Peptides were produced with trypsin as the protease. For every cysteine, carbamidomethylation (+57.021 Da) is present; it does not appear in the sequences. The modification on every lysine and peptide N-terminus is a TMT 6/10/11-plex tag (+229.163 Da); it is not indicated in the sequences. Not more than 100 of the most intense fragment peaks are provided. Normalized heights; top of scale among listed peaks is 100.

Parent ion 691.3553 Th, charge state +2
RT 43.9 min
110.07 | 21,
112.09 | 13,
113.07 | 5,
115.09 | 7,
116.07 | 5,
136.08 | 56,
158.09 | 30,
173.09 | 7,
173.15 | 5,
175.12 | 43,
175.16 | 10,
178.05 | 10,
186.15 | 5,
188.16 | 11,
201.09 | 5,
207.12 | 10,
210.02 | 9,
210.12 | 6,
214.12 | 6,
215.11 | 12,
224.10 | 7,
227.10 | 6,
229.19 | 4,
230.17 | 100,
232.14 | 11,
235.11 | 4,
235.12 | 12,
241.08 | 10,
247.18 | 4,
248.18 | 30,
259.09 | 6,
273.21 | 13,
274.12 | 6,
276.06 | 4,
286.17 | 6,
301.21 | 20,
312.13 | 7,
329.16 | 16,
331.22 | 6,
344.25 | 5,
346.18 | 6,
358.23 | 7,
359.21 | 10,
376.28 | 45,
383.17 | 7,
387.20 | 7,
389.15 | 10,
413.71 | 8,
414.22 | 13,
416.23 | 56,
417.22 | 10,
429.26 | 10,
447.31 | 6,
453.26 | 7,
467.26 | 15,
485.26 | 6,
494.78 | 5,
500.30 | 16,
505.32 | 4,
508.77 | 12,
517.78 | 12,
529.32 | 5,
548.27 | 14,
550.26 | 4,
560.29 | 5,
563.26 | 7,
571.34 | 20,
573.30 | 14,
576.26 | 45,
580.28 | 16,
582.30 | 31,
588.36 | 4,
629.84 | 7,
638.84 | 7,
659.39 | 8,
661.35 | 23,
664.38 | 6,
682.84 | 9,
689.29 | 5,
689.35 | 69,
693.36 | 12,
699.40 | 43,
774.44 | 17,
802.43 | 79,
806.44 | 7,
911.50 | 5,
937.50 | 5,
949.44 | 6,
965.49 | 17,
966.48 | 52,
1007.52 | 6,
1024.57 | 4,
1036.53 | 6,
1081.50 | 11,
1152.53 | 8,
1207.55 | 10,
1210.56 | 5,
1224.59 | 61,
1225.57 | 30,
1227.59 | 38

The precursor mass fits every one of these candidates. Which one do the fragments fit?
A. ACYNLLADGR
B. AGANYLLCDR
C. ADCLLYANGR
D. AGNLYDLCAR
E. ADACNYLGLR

Select C (ADCLLYANGR). b and y ions matched: 4 for A, 6 for B, 16 for C, 4 for D and 5 for E.

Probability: 99%
Interpreted peaks: 112.09 (imm(R-NH3)); 136.08 (imm(Y)); 158.09 (y1-NH3); 175.12 (y1); 215.11 (y2-NH3); 230.17 (intact tag); 232.14 (y2); 235.11 (internal-YA); 273.21 (a1); 274.12 (internal-CL); 276.06 (internal-DC); 301.21 (b1); 329.16 (y3-NH3); 346.18 (y3); 387.20 (internal-CLL); 389.15 (internal-DCL); 416.23 (b2); 417.22 (y4); 548.27 (a3); 563.26 (y5-NH3); 576.26 (b3); 580.28 (y5); 661.35 (a4); 682.84 (precursor-NH3^2+); 689.35 (b4); 693.36 (y6); 774.44 (a5); 802.43 (b5); 806.44 (y7); 937.50 (a6); 949.44 (y8-NH3); 965.49 (b6); 966.48 (y8); 1036.53 (b7); 1081.50 (y9)